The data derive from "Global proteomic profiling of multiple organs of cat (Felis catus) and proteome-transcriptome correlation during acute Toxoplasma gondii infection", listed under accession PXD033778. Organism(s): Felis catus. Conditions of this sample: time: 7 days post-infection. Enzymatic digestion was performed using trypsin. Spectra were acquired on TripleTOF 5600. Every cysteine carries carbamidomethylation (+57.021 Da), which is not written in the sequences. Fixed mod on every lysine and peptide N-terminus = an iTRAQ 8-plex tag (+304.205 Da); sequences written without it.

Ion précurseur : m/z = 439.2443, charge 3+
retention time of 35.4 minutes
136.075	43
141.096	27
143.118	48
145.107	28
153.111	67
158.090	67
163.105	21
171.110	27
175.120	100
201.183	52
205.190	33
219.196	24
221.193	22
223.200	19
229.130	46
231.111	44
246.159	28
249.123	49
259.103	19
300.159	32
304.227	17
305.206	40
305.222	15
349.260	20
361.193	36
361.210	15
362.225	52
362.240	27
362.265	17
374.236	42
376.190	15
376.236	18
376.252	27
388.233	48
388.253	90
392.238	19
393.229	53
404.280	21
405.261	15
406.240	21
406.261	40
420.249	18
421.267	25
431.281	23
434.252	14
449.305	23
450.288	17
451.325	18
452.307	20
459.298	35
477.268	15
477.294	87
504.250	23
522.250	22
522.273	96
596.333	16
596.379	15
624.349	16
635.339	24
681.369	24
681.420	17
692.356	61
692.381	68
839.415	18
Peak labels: 175.120 is y1, 246.159 is y2, 393.229 is y3, 522.273 is y4, 635.339 is y5, 692.381 is y6, 406.261 is b1, 477.294 is b2, 158.090 is y1-NH3, 229.130 is y2-NH3, 504.250 is y4-H2O, 459.298 is b2-H2O, 449.305 is a2, 596.379 is a3, 300.159 is internal GIE
Best candidate: TAFGIEFAR
ID confidence: near certain, 99%
Modified residues: only the fixed ones | Chemical formula: C54[13C]7H94N15[15N]O16 | Precursor error: -9.7 ppm | Cleavages seen: 8 of 8 | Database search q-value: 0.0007 | Observed mass: 1314.711 Da | Residues the ladder does not order: none